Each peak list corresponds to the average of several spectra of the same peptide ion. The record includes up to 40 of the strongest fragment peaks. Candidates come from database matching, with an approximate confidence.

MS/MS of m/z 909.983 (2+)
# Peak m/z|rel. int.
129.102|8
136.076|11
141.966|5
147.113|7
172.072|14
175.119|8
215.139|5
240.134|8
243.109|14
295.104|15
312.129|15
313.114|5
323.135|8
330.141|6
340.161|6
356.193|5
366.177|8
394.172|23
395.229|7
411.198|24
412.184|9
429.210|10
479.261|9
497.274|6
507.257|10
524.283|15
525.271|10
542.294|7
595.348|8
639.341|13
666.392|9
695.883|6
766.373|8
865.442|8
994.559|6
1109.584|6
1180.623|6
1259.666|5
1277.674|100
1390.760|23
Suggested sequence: GNASVLPADNTLATVTFK
Reliability: very high
Next best: none close
Modifications: none
Formula: C80H131N21O27
Monoisotopic mass: 1817.9523 Da
Intensity explained: 69%
Backbone bonds with an ion: 11 of 17
Protein: Uncharacterized protein YdjY (ydjY, P76220)
Position in protein: 205-222
Species: Escherichia coli
Peak annotations: 147.113 -> y1 | 395.229 -> y3 | 595.348 -> y5 | 994.559 -> y9 | 1109.584 -> y10 | 1180.623 -> y11 | 1277.674 -> y12 | 1390.760 -> y13 | 695.883 -> y13 2+ | 172.072 -> b2 | 243.109 -> b3 | 330.141 -> b4 | 429.210 -> b5 | 542.294 -> b6 | 639.341 -> b7 | 129.102 -> y1-H2O | 1259.666 -> y12-H2O | 312.129 -> b4-H2O | 313.114 -> b4-NH3 | 411.198 -> b5-H2O | 412.184 -> b5-NH3 | 524.283 -> b6-H2O | 525.271 -> b6-NH3 | 215.139 -> internal TL

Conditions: Taxon: Escherichia coli. Peptide fragmentation: HCD.